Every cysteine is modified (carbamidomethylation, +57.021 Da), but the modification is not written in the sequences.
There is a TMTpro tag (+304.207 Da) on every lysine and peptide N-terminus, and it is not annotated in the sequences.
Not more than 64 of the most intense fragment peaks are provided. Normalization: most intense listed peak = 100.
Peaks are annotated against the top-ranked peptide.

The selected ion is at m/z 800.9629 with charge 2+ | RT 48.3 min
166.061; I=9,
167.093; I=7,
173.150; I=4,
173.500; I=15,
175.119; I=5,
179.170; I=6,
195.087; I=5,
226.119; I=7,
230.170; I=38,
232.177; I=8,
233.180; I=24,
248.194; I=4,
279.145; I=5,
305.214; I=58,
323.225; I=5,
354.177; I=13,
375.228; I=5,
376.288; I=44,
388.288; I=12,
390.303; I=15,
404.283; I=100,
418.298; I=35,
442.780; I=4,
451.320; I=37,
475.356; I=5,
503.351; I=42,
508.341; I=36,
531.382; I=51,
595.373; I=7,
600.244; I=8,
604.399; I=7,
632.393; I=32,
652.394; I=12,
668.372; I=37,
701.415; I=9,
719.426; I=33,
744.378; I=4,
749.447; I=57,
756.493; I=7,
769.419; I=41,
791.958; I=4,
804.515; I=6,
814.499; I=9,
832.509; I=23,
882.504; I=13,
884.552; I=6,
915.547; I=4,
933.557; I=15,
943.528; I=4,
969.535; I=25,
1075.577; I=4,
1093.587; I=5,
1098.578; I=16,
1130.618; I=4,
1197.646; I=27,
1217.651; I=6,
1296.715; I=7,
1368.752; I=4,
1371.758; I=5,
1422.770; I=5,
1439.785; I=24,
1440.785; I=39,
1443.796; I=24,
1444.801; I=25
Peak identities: 451.320 -> y1, 508.341 -> y2, 668.372 -> y3, 769.419 -> y4, 882.504 -> y5, 969.535 -> y6, 1098.578 -> y7, 1197.646 -> y8, 404.283 -> b1, 503.351 -> b2, 632.393 -> b3, 719.426 -> b4, 832.509 -> b5, 933.557 -> b6, 1093.587 -> b7, 701.415 -> b4-H2O, 814.499 -> b5-H2O, 915.547 -> b6-H2O, 1075.577 -> b7-H2O, 376.288 -> a1, 475.356 -> a2, 604.399 -> a3, 804.515 -> a5, 791.958 -> p-H2O++, 305.214 -> cleaved tag
Likeliest peptide: VVESLTCGK
Match confidence: 99%
Mods: only the fixed ones | Calculated mass: 1599.9151 Da | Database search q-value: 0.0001 | Protein's organism: Rattus norvegicus | Measured neutral mass: 1599.911 Da

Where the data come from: Sample source (organism): Rattus norvegicus. Brain proteomes of two parental rat strains and 29 HXB/BXH recombinant inbred strains were profiled by TMT-based proteomics to map genetic regulation of protein expression. Runs are fractions of pooled TMT-labelled samples, so individual strains are mixed within each run. Experimental condition: material: whole brain. Protease for the digest: trypsin. Run on Orbitrap Fusion, fragmented with HCD.